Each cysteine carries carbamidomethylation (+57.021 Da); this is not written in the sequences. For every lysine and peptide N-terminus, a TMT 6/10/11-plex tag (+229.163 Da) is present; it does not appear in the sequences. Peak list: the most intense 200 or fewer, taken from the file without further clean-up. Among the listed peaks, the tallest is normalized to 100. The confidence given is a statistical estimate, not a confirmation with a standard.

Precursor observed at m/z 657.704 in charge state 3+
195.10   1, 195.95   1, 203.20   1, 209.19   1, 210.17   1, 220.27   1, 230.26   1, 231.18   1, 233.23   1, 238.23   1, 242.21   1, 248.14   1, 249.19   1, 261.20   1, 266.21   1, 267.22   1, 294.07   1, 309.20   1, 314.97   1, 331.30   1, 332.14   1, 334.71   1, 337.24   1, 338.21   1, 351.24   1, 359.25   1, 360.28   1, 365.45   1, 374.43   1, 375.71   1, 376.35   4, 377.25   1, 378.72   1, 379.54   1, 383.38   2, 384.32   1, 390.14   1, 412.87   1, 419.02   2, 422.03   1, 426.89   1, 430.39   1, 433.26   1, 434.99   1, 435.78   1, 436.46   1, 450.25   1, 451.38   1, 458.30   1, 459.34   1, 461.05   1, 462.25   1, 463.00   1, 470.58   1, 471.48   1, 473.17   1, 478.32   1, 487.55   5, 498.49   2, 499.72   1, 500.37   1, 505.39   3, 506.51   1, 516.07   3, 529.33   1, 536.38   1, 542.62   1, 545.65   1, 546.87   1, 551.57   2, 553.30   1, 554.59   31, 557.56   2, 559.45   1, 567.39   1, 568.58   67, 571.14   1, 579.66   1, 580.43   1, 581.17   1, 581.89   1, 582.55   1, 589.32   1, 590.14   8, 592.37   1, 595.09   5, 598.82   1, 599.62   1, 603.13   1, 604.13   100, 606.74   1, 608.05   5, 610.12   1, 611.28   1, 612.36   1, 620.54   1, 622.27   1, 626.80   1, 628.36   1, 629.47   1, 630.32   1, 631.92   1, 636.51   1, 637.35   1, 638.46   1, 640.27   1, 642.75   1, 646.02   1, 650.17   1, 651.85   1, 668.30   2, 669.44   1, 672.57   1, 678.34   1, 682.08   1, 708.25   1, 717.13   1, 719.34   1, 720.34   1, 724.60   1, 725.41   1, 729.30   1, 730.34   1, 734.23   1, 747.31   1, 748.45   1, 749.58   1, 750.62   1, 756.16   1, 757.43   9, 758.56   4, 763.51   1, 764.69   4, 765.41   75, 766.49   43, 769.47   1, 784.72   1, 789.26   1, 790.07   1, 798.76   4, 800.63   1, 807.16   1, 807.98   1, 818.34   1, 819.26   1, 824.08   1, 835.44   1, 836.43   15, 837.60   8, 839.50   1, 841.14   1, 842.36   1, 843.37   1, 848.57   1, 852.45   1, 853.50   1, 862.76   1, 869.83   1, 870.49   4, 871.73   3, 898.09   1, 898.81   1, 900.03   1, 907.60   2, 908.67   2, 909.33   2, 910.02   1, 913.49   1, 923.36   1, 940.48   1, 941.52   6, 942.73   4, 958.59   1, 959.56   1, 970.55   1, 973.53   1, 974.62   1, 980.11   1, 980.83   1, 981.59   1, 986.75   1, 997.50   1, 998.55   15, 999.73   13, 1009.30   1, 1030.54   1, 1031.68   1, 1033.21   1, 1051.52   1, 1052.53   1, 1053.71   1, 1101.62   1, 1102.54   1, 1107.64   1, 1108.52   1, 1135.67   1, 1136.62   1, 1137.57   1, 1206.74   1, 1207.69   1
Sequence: EVVAEIAGHAPYEK
Probability: 99%
Also possible: none in contention
Elemental formula: C84[13C]8H145N19[15N]2O26
Theoretical neutral mass: 1970.0879 Da
Explained intensity: 72%
Bond coverage: 9 of 13
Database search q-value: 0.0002
Taxon: Paratrimastix pyriformis
Observed mass: 1970.090 Da
Matched peaks:
b10(2+) 604.13
y4 765.41
b9(2+) 568.58
y4 M+1 766.49
y5 836.43
b8 998.55
b5 or y12(2+) 757.43
y5 M+1 837.60
b7 941.52
y9(2+) 608.05
b6 870.49
y1 376.35
y7(2+) 516.07
y2 505.39
y5(2+) 419.02
y3 668.30
y3 M+1 669.44
y1 M+1 377.25
y2 M+1 506.51

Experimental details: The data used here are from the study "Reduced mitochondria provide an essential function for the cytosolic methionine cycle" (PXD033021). Organism(s): Paratrimastix pyriformis. Sample conditions: material: cells; tmt channels: differential centrifugation subcellular fractions (LOPIT). Digestion: trypsin. Acquisition details: instrument Orbitrap Fusion, fragmentation CID. Fragment tolerance: 0.5 m/z.